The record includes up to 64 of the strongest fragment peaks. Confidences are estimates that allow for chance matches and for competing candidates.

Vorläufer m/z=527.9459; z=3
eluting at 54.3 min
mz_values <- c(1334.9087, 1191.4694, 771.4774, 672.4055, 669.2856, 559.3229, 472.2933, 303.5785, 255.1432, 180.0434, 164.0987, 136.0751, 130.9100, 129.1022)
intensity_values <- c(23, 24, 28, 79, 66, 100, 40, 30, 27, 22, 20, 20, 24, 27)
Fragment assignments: y2-NH3 at 255.1432; y4 at 472.2933; y5 at 559.3229; b8 at 669.2856; y6 at 672.4055; y7 at 771.4774
Top candidate: AAPGEAGDAAVLSSLPR, probability 90%
Molecular formula: C67H112N20O24 | Calculated monoisotopic mass: 1580.8158 Da | Precursor error: +0.0 ppm | Matched intensity: 64% | Cleavages seen: 5 of 16 | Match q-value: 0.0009 | Organism: Bos taurus | Order taken from the database: A1-D8, S14-R17

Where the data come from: Sample origin: Bos taurus. Experimental condition: strain: German Holstein; material: kidney cortex and medulla; medium: total mixed ration, 15% crude protein. The proteins had been digested by trypsin. Instrument of acquisition: Q Exactive HF.